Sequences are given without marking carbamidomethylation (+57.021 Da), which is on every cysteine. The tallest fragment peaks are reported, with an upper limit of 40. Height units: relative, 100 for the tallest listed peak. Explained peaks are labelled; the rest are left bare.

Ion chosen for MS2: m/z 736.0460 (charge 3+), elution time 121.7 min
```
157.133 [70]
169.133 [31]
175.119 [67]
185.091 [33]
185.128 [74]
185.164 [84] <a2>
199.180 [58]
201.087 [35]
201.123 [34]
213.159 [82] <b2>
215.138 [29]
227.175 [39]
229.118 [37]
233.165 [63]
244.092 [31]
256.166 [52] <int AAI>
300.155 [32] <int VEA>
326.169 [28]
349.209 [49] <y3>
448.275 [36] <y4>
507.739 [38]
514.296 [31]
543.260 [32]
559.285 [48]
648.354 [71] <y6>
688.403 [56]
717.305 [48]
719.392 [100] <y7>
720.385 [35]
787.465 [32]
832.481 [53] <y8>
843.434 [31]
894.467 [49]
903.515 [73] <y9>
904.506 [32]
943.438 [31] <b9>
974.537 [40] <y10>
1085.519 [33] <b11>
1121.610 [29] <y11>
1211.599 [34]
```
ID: IVEASAEDQAAFAAIAAEVTTK, 0.90
Monoisotopic mass: 2205.1165 Da
Explained intensity: 41%
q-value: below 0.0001
Source protein: TRAP dicarboxylate transporter, DctP subunit (SPO1454, Q5LTG0)
Protein positions: 308-329
Order not fixed by the main ion series: I1-V2, E3-Q9, A17-E18, T20-K22

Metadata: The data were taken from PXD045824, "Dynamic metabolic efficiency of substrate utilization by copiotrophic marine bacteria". Organisms in this study: Alteromonas macleodii and Ruegeria pomeroyi DSS-3. Experimental condition: strain: DSS-3; material: cells; medium: acetate. Peptides were generated by digestion with trypsin. Acquired on Orbitrap Fusion.